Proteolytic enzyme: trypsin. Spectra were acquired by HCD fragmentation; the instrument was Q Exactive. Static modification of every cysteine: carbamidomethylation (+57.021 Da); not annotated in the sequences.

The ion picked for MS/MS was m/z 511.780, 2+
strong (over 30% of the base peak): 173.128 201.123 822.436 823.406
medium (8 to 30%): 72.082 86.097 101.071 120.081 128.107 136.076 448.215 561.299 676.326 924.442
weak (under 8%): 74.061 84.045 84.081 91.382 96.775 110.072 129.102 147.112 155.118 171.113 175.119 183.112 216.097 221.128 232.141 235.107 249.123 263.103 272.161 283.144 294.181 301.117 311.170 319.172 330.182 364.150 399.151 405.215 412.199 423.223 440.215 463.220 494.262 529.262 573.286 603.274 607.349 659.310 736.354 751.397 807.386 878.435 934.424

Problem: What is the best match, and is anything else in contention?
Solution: TVAGSIAEFK (prob. 99%)

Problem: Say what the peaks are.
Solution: 72.082 = imm. V | 74.061 = a1 | 84.045 = imm. E-H2O | 84.081 = imm. K-NH3 | 86.097 = imm. L/I | 120.081 = imm. F | 129.102 = y1-H2O | 147.112 = y1 | 171.113 = int. VA | 173.128 = a2 | 183.112 = b2-H2O | 201.123 = b2 | 216.097 = int. AGS | 272.161 = b3 | 294.181 = y2 | 311.170 = b4-H2O | 405.215 = y3-H2O | 423.223 = y3 | 494.262 = y4 | 607.349 = y5 | 751.397 = y7 | 822.436 = y8

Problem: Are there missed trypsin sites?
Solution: Count: 0.